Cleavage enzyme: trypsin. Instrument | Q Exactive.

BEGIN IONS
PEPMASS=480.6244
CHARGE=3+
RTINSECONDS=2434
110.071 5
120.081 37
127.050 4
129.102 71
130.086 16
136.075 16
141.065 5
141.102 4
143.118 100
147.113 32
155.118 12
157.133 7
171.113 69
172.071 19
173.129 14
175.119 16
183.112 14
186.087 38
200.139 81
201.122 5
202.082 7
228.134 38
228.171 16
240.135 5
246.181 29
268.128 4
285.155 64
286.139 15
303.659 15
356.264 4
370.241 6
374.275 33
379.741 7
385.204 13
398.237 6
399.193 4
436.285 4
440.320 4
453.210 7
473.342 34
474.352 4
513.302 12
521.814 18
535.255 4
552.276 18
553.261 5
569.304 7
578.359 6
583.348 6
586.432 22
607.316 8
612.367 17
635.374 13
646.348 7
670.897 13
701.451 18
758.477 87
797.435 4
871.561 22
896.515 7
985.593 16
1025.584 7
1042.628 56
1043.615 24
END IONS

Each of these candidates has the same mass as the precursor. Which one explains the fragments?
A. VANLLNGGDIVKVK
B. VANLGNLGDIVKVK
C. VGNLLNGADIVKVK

B. Matching the b and y ions to the spectrum gives 16 for A, 20 for B and 7 for C.

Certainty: very strong, 99%
Matched peaks: 129.102 y1-H2O+, 130.086 y1-NH3+, 143.118 a2+, 147.113 y1+, 171.113 b2+, 172.071 int. GN, 186.087 int. AN, 200.139 int. NL-CO, 228.134 int. NL, 228.171 y2-H2O+, 246.181 y2+, 268.128 b3-NH3+, 285.155 b3+, 286.139 int. LGD, 356.264 y3-H2O+, 374.275 y3+, 379.741 y7++, 398.237 b4+, 436.285 y8++, 440.320 int. IVKV, 473.342 y4+, 513.302 y10-NH3++, 521.814 y10++, 552.276 b6-NH3+, 569.304 b6+, 578.359 y11++, 586.432 y5+, 635.374 y12++, 670.897 y13++, 701.451 y6+, 758.477 y7+, 871.561 y8+, 985.593 y9+, 1025.584 y10-NH3+, 1042.628 y10+